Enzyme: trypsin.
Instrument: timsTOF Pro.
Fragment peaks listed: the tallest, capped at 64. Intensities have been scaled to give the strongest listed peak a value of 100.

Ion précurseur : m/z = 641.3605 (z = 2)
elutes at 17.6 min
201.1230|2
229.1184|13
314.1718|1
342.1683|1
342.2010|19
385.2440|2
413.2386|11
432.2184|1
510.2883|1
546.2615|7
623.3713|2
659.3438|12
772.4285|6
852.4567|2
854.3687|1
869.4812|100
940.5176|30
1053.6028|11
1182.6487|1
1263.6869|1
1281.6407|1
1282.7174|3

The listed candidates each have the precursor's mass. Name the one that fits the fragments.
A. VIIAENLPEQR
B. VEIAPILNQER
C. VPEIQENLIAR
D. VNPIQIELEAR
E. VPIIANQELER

Option B, VEIAPILNQER.

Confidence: almost certain
Assignments: 201.1230 = a2 | 229.1184 = b2 | 314.1718 = internal EIA | 342.2010 = b3 | 385.2440 = a4 | 413.2386 = b4 | 432.2184 = y3 | 510.2883 = b5 | 546.2615 = y4 | 623.3713 = b6 | 659.3438 = y5 | 772.4285 = y6 | 852.4567 = y7-NH3 | 869.4812 = y7 | 940.5176 = y8 | 1053.6028 = y9 | 1182.6487 = y10